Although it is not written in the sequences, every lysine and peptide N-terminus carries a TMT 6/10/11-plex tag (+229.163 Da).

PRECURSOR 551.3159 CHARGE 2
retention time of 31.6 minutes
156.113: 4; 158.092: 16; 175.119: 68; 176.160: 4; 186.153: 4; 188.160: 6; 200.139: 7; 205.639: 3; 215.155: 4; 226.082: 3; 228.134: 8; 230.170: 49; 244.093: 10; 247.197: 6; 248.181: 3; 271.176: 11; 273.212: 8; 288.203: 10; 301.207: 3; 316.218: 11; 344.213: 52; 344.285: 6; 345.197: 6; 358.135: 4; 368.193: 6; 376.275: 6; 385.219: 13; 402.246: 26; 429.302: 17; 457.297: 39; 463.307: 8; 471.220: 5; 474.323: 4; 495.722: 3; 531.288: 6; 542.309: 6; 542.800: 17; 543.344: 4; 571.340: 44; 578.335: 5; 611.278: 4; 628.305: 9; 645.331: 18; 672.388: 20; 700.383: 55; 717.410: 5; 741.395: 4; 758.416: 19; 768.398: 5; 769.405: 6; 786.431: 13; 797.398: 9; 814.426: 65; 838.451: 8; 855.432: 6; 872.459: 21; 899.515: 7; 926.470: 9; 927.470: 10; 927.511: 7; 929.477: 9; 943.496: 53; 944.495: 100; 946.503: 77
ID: NINENLR (99%)
Elemental formula: C43[13C]4H81N14[15N]O15
Calculated monoisotopic mass: 1100.6141 Da
Cleavages seen: 6 of 6
Protein: JIL-1 anchoring and stabilizing protein, isoform A (Jasper, Q9VAA9)
Neutral mass: 1100.617 Da
Ions assigned: 175.119 -> y1 | 288.203 -> y2 | 402.246 -> y3 | 531.288 -> y4 | 645.331 -> y5 | 758.416 -> y6 | 344.213 -> b1 | 457.297 -> b2 | 571.340 -> b3 | 700.383 -> b4 | 814.426 -> b5 | 927.511 -> b6 | 158.092 -> y1-NH3 | 271.176 -> y2-NH3 | 385.219 -> y3-NH3 | 628.305 -> y5-NH3 | 741.395 -> y6-NH3 | 797.398 -> b5-NH3 | 316.218 -> a1 | 429.302 -> a2 | 543.344 -> a3 | 672.388 -> a4 | 786.431 -> a5 | 899.515 -> a6 | 542.309 -> parent-H2O++ | 542.800 -> parent-NH3++ | 200.139 -> internal IN-CO | 226.082 -> internal NE-H2O | 228.134 -> internal IN | 244.093 -> internal NE | 358.135 -> internal NEN | 471.220 -> internal INEN | 230.170 -> tag ion

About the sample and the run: This sample is of Drosophila melanogaster origin. The sample: run type: fraction series; strain: w1118; material: thorax (skeletal muscle), male; mixed conditions: age 1 week and 8 weeks; fraction: 10. Digestion protease: trypsin. Instrument = Orbitrap Fusion; fragmentation = HCD.